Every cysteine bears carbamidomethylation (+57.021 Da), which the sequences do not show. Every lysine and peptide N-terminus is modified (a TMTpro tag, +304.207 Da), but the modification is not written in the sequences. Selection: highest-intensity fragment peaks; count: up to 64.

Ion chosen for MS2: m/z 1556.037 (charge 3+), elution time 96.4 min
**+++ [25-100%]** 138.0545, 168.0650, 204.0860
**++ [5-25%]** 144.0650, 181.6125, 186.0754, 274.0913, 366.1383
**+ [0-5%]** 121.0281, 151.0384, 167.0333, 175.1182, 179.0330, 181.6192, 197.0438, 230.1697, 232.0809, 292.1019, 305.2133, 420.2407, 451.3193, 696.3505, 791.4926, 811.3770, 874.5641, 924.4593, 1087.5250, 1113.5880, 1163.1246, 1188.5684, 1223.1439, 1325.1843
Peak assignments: no ion series assigned
Proposed sequence: none found
Observed mass: 4665.089 Da

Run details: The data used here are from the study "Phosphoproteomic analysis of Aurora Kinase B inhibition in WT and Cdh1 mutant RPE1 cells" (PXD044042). Taxonomy: Homo sapiens. Sample details: strain: RPE1; material: cells; tmt mix: wild type and Cdh1 mutant, barasertib and untreated. The digesting enzyme was trypsin. Note that the data were acquired on Orbitrap Eclipse with HCD fragmentation.